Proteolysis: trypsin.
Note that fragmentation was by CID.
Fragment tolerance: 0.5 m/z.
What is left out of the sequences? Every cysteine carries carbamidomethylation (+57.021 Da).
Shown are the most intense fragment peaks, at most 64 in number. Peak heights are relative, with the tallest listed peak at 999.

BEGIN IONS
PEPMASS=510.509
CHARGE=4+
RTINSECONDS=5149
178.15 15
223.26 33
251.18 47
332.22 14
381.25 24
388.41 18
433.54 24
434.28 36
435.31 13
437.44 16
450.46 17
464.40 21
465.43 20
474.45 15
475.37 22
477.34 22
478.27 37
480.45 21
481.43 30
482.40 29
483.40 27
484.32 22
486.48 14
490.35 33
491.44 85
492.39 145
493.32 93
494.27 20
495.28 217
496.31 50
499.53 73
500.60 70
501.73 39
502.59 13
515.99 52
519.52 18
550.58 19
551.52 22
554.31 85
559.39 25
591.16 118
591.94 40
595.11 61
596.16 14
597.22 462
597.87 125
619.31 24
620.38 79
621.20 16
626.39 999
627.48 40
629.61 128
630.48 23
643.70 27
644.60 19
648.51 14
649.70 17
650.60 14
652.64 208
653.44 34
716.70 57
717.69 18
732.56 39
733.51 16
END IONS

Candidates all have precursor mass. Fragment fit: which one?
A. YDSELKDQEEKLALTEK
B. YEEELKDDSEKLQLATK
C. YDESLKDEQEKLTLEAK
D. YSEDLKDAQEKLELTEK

D fits best. Matched fragment ions of the b and y series: 12 for A, 6 for B, 12 for C and 16 for D.

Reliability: high, 99%
Identified fragments: 223.26 is a2, 251.18 is b2, 490.35 is y4, 495.28 is b4, 496.31 is b4 13C, 554.31 is y14³⁺, 559.39 is y9²⁺, 591.16 is y15-H2O³⁺ or b5-NH3, 595.11 is y10²⁺, 597.22 is y15³⁺, 619.31 is y5, 626.39 is y16³⁺, 652.64 is y11²⁺, 716.70 is y12²⁺, 732.56 is y6, 733.51 is y6 13C